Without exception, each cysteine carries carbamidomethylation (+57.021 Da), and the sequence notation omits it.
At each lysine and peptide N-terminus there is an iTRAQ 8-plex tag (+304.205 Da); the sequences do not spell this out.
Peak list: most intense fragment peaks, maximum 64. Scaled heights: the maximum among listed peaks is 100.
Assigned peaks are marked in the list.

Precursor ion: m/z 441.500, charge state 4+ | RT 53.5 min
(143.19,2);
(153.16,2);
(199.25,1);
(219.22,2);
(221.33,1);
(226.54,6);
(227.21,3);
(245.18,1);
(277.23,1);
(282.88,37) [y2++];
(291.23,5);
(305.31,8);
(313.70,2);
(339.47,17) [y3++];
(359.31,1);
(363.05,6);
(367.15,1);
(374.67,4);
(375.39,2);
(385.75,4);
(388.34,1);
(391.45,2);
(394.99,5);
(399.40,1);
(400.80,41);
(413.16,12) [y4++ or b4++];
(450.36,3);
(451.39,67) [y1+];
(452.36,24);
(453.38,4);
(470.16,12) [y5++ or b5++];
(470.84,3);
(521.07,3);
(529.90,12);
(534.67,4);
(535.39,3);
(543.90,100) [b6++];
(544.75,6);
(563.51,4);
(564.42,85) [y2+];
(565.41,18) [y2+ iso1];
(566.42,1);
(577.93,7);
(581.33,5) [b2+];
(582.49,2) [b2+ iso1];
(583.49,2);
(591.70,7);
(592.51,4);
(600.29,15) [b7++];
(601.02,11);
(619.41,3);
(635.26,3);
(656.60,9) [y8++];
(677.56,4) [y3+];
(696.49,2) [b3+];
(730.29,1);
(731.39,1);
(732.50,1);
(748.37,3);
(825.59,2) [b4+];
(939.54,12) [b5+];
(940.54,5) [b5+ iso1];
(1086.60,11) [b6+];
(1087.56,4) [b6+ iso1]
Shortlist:
  FEDENFILK, probability 99%
Modifications: only the fixed ones | Elemental formula: C68[13C]14H127N17[15N]2O23 | Theoretical neutral mass: 1761.9763 Da | Explained intensity: 66% | Bond coverage: 8 of 8 | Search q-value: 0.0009 | Precursor neutral mass: 1761.971 Da

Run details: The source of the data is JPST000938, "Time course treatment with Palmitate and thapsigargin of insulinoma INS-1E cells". Organism of origin: Rattus rattus. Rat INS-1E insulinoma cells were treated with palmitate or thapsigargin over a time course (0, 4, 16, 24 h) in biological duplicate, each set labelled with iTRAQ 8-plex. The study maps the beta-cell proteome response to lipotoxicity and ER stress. Recorded for this sample: material: INS-1E insulinoma cells; strain: INS-1E. Digestion protease: trypsin. Instrument: LTQ Orbitrap Velos (fragmentation by CID). Fragments were measured at unit resolution, so match them within 0.5 m/z.